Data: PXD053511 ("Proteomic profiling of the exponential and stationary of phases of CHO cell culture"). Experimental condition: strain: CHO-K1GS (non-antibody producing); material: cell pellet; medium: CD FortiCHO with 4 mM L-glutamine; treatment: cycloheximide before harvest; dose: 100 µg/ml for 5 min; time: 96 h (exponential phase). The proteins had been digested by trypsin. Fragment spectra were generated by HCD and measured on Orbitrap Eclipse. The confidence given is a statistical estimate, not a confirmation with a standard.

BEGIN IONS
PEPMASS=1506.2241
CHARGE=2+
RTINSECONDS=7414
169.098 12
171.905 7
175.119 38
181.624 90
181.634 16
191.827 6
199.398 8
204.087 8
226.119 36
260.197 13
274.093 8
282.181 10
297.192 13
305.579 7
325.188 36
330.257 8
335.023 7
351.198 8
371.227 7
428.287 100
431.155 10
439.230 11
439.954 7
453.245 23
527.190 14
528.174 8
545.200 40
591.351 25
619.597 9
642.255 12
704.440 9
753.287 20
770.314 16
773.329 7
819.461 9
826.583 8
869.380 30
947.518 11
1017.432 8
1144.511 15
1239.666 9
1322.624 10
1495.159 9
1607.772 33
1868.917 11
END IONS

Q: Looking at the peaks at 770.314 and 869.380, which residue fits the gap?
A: The residue matching the gap of 99.066 is valine (V), residue mass 99.068.

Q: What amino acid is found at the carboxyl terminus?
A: K (lysine).

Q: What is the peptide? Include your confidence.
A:
1) [-17.0265]-QGFDNPQVQFFIGDLC[+57.0215]SQQDLYPALK: 99%

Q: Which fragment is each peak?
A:
ion	m/z
y4	428.287
b5	545.200
int PQV	325.188
int PQ	226.119
y14	1607.772
b8	869.380
y5	591.351
int PQVQ	453.245
b7-17	753.287
b7	770.314
b10	1144.511
b5-18	527.190
y2	260.197
int PA	169.098
b6	642.255
int NPQV	439.230
y8	947.518
int PAL	282.181
b4	431.155
y6	704.440
y7	819.461
b5-17	528.174

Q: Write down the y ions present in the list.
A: y2, y4, y5, y6, y7, y8 and y14.